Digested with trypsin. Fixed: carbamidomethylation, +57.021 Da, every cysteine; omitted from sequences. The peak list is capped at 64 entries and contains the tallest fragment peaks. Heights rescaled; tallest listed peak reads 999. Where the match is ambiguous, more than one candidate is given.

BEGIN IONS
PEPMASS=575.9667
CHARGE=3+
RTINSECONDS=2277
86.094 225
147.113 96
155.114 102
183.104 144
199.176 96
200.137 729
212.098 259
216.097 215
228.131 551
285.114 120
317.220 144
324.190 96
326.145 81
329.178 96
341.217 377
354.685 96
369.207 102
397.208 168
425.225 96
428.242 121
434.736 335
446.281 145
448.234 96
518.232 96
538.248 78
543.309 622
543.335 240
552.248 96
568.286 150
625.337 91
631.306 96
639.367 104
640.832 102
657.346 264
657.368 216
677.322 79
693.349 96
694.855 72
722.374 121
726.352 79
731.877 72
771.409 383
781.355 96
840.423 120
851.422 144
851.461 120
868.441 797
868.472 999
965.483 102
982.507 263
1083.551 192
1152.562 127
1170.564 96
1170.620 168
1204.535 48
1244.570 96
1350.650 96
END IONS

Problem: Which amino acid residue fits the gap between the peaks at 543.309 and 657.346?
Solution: The difference is 114.037, which corresponds to asparagine (N), residue mass 114.043.

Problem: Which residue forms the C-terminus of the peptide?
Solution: Lysine, i.e. K.

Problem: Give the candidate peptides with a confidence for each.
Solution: NLISQSTNPNNPEGLK (99%)

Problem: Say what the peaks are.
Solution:
m/z 86.094: Imm-L/I
m/z 147.113: y1
m/z 200.137: a2
m/z 216.097: internal-SQ
m/z 228.131: b2
m/z 317.220: y3
m/z 324.190: b3-NH3
m/z 326.145: internal-NPN
m/z 329.178: y6 2+
m/z 341.217: b3
m/z 397.208: internal-PEGL
m/z 428.242: b4
m/z 434.736: y8 2+
m/z 543.309: y5
m/z 625.337: b6-H2O
m/z 657.346: y6
m/z 693.349: y13 2+
m/z 771.409: y7
m/z 840.423: b8-H2O
m/z 851.422: y8-NH3
m/z 868.441: y8
m/z 965.483: y9-NH3
m/z 982.507: y9
m/z 1083.551: y10
m/z 1152.562: y11-H2O
m/z 1170.564: y11

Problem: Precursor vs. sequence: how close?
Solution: That is an error of +5.2 ppm, since the calculated m/z is 575.9637.